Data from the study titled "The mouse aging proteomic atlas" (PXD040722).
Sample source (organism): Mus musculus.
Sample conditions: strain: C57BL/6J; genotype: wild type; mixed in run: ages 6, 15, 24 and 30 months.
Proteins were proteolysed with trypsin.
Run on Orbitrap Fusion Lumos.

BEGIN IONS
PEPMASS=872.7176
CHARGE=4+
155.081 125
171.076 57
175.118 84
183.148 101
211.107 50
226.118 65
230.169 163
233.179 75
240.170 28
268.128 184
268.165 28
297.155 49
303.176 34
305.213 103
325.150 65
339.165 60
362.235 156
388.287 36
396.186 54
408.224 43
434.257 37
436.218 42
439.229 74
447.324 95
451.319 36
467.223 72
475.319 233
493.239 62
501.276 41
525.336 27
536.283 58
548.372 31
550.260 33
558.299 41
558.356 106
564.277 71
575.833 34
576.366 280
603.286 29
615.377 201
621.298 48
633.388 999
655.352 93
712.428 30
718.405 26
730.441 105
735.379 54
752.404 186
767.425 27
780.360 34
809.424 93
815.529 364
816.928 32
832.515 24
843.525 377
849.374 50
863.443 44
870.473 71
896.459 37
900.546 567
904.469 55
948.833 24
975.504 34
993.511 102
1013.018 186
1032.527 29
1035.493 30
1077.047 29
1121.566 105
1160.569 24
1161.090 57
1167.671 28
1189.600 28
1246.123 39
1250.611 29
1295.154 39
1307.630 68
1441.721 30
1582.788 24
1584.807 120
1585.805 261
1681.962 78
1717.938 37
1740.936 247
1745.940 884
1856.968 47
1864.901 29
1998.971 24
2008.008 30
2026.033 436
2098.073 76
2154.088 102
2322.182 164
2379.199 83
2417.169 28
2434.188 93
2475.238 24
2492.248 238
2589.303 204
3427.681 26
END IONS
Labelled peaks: 155.081 [int GP], 171.076 [int P(ox)G], 175.118 [y(1)], 211.107 [int PP(ox)], 226.118 [int GPA], 268.128 [int GPP(ox)], 268.165 [int GPI], 297.155 [int PAGA], 303.176 [y(3)], 305.213 [cleaved tag], 325.150 [int GPP(ox)G], 339.165 [int P(ox)GPA], 362.235 [b(1)], 396.186 [int P(ox)GPAG], 436.218 [int PP(ox)GPA], 447.324 [a(2)], 467.223 [int P(ox)GPAGA], 475.319 [b(2)], 493.239 [int PP(ox)GPAG], 501.276 [y(5)], 548.372 [a(3)], 558.299 [y(6)], 558.356 [b(3)-H2O], 576.366 [b(3)], 615.377 [b(4)-H2O], 633.388 [b(4)], 655.352 [y(7)], 712.428 [b(5)-H2O], 718.405 [int P(ox)GDK(tmtpro)], 730.441 [b(5)], 735.379 [y(8)-NH3], 752.404 [y(8)], 809.424 [y(9)], 815.529 [a(6)], 843.525 [b(6)], 863.443 [y(26) 3+], 870.473 [y(16) 2+], 896.459 [y(10)], 900.546 [b(7)], 904.469 [int P(ox)GDK(tmtpro)GE], 975.504 [y(11)-H2O], 993.511 [y(11)], 1013.018 [y(19) 2+], 1032.527 [y(12)-H2O], 1077.047 [y(21) 2+], 1121.566 [y(13)], 1161.090 [y(23) 2+], 1167.671 [b(10)], 1189.600 [y(24) 2+], 1246.123 [y(25) 2+], 1250.611 [y(14)], 1307.630 [y(15)], 2008.008 [y(19)-NH3]
Match: (tmtpro)-GLTGPIGPP(ox)GPAGAP(ox)GDK(tmtpro)GEAGPSGPPGPTGAR (confidence 0.70)